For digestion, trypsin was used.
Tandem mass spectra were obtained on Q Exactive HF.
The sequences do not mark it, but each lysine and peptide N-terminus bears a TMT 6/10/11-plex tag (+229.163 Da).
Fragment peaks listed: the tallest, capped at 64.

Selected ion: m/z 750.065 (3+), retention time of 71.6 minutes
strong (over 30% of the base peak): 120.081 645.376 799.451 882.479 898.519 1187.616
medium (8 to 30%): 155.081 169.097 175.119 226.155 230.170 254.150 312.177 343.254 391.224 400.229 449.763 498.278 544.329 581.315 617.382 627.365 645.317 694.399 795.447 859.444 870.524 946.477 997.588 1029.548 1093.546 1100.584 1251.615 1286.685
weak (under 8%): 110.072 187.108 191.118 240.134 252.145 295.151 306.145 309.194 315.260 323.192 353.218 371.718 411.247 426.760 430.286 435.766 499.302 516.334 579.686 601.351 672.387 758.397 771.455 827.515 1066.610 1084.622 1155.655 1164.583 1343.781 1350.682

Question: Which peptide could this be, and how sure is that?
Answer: LSNTPGVVSAFSTIM[Oxidation]SVHR
Conf.: secure

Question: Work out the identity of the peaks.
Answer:
ion	m/z
b6	799.451
b4	645.376
b7	898.519
y11-64	1187.616
y8-64	882.479
imm F	120.081
y1	175.119
y9-64	1029.548
b3	544.329
a7	870.524
internal-PG	155.081
y8	946.477
y7-64	795.447
y10-64	1100.584
a4	617.382
y4	498.278
intact tag	230.170
y9	1093.546
y11	1251.615
y5-64	581.315
b8	997.588
y5	645.317
b1	343.254
internal-PGV	254.150
y6-64	694.399
b4-18	627.365
y12-64	1286.685
y7	859.444
y2	312.177
internal-VS-18	169.097
y6	758.397
b2	430.286
b9	1084.622
y10	1164.583
y2-17	295.151
b10	1155.655
a1	315.260
a6	771.455
y3	411.247
internal-VS	187.108
imm H	110.072
internal-SAF	306.145
y12	1350.682
b9-18	1066.610
a3	516.334
internal-PGVV	353.218

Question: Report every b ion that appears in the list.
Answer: b1, b2, b3, b4, b6, b7, b8, b9 and b10.